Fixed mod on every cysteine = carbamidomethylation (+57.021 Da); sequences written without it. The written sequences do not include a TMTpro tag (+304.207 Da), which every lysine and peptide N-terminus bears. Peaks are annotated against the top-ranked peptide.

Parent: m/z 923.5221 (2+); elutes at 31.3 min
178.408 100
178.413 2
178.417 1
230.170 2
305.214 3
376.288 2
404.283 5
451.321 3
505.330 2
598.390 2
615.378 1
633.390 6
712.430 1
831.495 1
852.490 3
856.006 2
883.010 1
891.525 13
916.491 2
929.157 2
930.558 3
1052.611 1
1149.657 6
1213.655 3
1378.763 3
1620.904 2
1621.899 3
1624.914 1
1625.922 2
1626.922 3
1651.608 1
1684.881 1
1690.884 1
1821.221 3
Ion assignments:
y1 +K 451.321
y2 +F 598.390
y3 +N 712.430
y5 +GM[Oxidation] 916.491
y8 +PTV 1213.655
b1 +V 404.283
b2 +T 505.330
b3 +Q 633.390
b5 +PT 831.495
b6 +V 930.558
y5-CH4SO 852.490
y7-CH4SO 1052.611
y8-CH4SO 1149.657
y10-CH4SO 1378.763
b3-H2O 615.378
a1 376.288
prec-CH4SO^2 891.525
intact tag 305.214
Potential peptides:
#1 VTQPTVGM[Oxidation]NFK - 99%
Mods: oxidation on M8 | Molecular formula: C70[13C]14H138N16[15N]4O23S | Explained intensity: 32% | Cleavages seen: 8 of 10 | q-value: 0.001 | Protein match: Small ribosomal subunit protein eS17 (RPS17, P08708) | Organism: Homo sapiens | Residues whose order the peaks leave open: P4-T5, G7-M8

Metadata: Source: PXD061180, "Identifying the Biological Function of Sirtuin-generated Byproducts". Sample from Homo sapiens. Sample conditions: strain: HCT116; material: cell lysate; extract: soluble fraction after 48-58 °C heat gradient; multiplexed treatments: water control, O-acetyl-ADP-ribose, ADP-ribose, nicotinamide, NAD, AMP (1 mM each). Peptides were generated by digestion with trypsin. MS instrument: Orbitrap Fusion Lumos | fragmentation: HCD.